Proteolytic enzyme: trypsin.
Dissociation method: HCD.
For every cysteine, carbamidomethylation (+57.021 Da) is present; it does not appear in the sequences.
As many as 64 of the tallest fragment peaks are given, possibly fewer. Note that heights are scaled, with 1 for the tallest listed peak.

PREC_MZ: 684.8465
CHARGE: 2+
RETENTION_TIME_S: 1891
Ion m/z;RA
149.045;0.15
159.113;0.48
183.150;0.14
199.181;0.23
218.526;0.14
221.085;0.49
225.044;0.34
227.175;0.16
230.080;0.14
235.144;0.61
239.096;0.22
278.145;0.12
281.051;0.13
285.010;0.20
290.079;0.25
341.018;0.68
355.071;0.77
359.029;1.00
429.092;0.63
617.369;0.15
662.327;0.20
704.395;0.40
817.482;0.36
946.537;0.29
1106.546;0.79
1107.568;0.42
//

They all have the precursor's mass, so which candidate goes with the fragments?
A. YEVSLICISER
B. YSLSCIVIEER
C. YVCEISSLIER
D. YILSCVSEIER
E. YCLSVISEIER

C: YVCEISSLIER. Per candidate, the matched b and y ions number 0 for A, 0 for B, 5 for C, 0 for D and 0 for E.

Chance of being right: 99%
Fragment ions:
- a2, 235.144
- y5, 617.369
- y6, 704.395
- y7, 817.482
- y8, 946.537
- y9, 1106.546